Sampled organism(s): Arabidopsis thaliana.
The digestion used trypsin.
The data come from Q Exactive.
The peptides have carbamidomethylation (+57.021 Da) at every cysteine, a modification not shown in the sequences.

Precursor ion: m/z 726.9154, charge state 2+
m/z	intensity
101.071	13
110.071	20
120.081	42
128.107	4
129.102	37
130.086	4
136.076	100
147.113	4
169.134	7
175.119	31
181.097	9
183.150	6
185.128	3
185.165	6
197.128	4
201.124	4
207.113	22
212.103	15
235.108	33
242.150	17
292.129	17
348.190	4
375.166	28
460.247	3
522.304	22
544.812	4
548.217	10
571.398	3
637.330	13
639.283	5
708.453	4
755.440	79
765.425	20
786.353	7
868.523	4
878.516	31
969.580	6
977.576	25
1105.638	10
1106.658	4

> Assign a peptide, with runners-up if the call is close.
YALQVIKDVFTR
Assignment confidence: 99%

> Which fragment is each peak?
[(136.076, "imm. Y"), (120.081, "imm. F"), (235.108, "b2+"), (175.119, "y1+"), (878.516, "y7+"), (977.576, "y8+"), (522.304, "y4+"), (207.113, "a2+"), (765.425, "y6+"), (242.150, "int LQ"), (637.330, "y5+"), (101.071, "imm. Q"), (1105.638, "y9+"), (348.190, "b3+"), (544.812, "y9-NH3++"), (185.128, "int AL")]